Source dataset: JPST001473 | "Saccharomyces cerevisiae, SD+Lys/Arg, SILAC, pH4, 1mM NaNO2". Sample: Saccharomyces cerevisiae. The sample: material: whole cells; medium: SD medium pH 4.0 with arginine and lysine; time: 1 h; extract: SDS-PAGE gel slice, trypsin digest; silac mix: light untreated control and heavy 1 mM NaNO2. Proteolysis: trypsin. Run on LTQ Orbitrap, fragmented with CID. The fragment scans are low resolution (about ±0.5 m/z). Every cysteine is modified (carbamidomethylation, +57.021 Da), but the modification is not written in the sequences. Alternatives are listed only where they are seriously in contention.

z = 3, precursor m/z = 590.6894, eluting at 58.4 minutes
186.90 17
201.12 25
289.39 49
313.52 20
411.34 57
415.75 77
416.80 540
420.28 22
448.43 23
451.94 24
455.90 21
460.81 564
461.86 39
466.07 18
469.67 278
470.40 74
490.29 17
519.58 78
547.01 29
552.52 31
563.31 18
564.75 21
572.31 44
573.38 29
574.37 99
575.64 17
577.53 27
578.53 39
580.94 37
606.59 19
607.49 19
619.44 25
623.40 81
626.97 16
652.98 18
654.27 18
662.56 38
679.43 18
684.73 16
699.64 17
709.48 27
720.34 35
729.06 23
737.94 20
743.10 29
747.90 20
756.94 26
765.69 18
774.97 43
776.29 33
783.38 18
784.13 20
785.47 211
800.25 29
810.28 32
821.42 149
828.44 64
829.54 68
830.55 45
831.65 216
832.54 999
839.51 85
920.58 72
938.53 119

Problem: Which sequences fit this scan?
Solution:
  TVLPLVESVPEASILAK(+4.03)	high, 99%

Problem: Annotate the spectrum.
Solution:
y8	832.54
b9-H2O^2+	460.81
y8^2+	416.80
b9^2+	469.67
y15^2+	785.47
b8-H2O	821.42
b9	938.53
y11^2+	574.37
b8	839.51
b6	623.40
b9-H2O	920.58
b15^2+	774.97
b2	201.12
y4	448.43
y14^2+	729.06
b8^2+	420.28

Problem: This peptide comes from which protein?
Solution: Sulfite reductase [NADPH] flavoprotein component (MET10, P39692), residues 196 to 212.